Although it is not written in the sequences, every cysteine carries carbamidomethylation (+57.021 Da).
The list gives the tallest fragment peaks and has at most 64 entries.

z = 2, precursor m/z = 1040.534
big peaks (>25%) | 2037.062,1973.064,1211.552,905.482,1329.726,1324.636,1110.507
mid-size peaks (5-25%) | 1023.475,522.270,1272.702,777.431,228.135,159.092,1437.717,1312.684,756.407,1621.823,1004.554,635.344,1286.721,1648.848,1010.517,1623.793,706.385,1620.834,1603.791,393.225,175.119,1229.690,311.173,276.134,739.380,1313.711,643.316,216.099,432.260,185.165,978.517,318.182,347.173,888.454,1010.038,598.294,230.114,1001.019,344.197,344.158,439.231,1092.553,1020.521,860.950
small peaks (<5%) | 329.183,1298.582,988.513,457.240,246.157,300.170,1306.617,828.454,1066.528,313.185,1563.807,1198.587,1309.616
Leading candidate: LGFAAGSM[+15.9949]GPK[+43.0058]VQAAIEFAR
Confidence: fairly high
Other candidates: none
Monoisotopic mass: 2079.0571 Da; Share of listed intensity explained: 33%; Cleavages seen: 14 of 19; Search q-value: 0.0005; Source protein: Carbamate kinase (arcC, P13982); Taxon: Pseudomonas aeruginosa; Observed mass: 2079.053 Da; Residues the ladder does not order: L1-F3, S7-M8, P10-K11
Annotated peaks: y1 = 175.119; internal AGS = 216.099; y2 = 246.157; internal GFA = 276.134; b3-H2O = 300.170; b3 = 318.182; internal GFAA = 347.173; y3 = 393.225; y4 = 522.270; y5 = 635.344; b13-H2O 2+ = 643.316; y6 = 706.385; y7 = 777.431; y8-NH3 = 888.454; y8 = 905.482; y9 = 1004.554; y11 = 1272.702; y12-NH3 = 1312.684; y12 = 1329.726; y14 = 1563.807; y15-NH3 = 1603.791; y15 = 1620.834

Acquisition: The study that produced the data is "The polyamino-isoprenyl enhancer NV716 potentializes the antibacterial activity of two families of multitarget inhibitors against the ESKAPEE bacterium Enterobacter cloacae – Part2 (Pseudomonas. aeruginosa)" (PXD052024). The sample was sourced from Pseudomonas aeruginosa BWHPSA046. Recorded for this sample: strain: PAO1; material: total cell lysate; extract: streptavidin enrichment of desthiobiotin-clicked proteins. Proteins were subjected to digestion with trypsin. The data come from Q Exactive Plus. These are deconvoluted peaks, so an ion of higher charge, the precursor included, can appear at its 1+ m/z.